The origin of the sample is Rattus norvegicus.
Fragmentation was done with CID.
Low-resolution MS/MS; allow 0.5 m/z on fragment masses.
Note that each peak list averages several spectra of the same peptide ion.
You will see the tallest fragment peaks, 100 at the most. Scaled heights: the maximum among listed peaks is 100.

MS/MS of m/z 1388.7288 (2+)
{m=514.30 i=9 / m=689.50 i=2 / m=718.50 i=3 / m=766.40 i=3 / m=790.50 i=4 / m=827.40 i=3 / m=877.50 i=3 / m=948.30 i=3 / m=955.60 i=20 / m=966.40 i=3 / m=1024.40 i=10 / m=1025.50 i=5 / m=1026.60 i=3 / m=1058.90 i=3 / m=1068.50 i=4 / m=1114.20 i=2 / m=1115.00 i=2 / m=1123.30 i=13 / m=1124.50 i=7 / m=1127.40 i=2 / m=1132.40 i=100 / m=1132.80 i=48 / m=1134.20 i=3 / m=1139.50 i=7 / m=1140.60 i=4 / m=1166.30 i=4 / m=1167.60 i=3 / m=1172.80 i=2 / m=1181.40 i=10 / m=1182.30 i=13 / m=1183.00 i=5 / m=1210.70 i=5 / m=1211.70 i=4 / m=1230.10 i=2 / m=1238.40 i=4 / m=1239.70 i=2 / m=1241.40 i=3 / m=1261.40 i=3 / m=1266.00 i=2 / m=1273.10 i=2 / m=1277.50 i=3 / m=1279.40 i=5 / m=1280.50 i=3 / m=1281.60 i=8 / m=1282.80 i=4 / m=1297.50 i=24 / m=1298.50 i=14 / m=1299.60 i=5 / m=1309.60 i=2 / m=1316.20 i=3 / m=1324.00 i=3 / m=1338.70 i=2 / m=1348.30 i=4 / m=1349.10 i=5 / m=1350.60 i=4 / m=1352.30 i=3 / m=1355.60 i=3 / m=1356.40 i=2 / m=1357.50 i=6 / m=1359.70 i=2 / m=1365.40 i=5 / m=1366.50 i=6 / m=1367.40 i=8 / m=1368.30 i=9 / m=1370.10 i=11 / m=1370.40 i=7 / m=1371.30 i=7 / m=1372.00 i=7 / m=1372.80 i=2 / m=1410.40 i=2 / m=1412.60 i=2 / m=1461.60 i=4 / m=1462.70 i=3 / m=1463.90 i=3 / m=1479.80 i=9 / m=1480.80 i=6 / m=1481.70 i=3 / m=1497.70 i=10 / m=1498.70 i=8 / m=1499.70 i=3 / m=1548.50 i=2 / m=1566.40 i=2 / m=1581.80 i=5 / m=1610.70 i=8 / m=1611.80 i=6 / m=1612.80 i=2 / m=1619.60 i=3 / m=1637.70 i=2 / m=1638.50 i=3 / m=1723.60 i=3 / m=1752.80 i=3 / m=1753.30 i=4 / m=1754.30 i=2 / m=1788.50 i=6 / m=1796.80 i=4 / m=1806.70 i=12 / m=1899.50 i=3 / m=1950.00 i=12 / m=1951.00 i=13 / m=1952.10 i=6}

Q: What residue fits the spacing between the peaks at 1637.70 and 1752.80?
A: Spacing 115.10 -> aspartate (D), residue mass 115.03.

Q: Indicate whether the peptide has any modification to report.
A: None.

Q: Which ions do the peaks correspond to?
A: 689.50 y6, 790.50 y7 +T, 877.50 y8 +S, 1024.40 y9 +F, 1139.50 y10 +D, 1210.70 y11 +A, 1297.50 y12 +S, 1497.70 y14 +SL, 1610.70 y15 +L, 1950.00 y18 +PEI, 1132.40 y21 2+ +PDT, 1181.40 y22 2+ +V, 1281.60 y24 2+ +SL, 514.30 b5, 827.40 b8 +PDT, 1366.50 b13, 1479.80 b14 +L, 1637.70 b16 +SA, 1752.80 b17 +D, 1123.30 y21-H2O 2+, 1140.60 y10 iso1, 1211.70 y11 iso1, 1298.50 y12 iso1, 1498.70 y14 iso1, 1611.80 y15 iso1, 1638.50 b16 iso1, 1951.00 y18 iso1

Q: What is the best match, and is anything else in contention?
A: DVSLVPDTPEILSLSADFSTSTLQLK (99%)

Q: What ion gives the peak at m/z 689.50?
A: The annotation at m/z 689.50 is y6, which stands for the last 6 residues (STLQLK), charge 1+.